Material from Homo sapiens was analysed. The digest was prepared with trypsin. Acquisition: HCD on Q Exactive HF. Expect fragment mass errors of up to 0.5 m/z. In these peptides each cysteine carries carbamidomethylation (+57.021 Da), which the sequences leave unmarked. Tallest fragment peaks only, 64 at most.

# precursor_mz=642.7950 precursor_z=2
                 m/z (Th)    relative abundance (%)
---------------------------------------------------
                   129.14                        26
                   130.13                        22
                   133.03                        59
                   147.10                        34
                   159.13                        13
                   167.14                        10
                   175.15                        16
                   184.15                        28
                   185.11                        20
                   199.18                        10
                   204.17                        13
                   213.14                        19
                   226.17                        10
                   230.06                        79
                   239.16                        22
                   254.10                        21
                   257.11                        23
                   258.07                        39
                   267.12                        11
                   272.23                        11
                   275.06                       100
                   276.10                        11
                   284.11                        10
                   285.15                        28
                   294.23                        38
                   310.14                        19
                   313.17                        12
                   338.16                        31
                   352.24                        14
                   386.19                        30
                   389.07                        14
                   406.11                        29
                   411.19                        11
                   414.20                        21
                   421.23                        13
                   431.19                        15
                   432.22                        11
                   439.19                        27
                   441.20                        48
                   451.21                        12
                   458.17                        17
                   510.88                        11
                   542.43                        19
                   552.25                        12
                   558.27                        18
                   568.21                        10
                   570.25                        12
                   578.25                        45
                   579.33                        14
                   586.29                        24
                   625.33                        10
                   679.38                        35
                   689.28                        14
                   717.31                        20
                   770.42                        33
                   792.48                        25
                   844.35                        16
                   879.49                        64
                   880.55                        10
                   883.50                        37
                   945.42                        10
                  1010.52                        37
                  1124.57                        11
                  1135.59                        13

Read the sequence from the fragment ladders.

Precursor m/z 642.7950 at 2+ works out to 1283.575 Da neutral mass.

With water plus a proton (19.018) as the starting point, the y ladder from the C-terminus reads:
y1 147.10: +128.08 = K/Q
y2 294.23: +147.13 = F
y3 441.20: +146.97 = F
y4 578.25: +137.05 = H
y5 679.38: +101.13 = T
y6 792.48: +113.10 = L/I
y7 879.49: +87.01 = S
y8 1010.52: +131.03 = M
y9 1124.57: +114.05 = N
What is left from the last y ion to MH+: 160.01 = C(+57.02)

In the b series, reading runs from the N-terminus and begins at a proton (1.007):
b2 275.06: +274.05 = tentatively C(+57.02) + N, or H + H, order unknown
b3 406.11: +131.05 = M
b? 844.35: +438.24 = an unresolved gap
From the last b ion up to MH+ less water: 422.22 = an unresolved gap

Peptide: CNMSLTHFFK | calculated mass: 1283.579 Da. These steps cannot tell L from I or K from Q.

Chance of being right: 0.99
Fragment matches:
m/z 129.14: y1-H2O
m/z 133.03: a1
m/z 147.10: y1
m/z 257.11: b2-H2O
m/z 258.07: b2-NH3
m/z 275.06: b2
m/z 294.23: y2
m/z 389.07: b3-NH3
m/z 406.11: b3
m/z 441.20: y3
m/z 578.25: y4
m/z 579.33: y4 13C
m/z 679.38: y5
m/z 689.28: b6-H2O
m/z 792.48: y6
m/z 844.35: b7
m/z 879.49: y7
m/z 880.55: y7 13C
m/z 1010.52: y8
m/z 1124.57: y9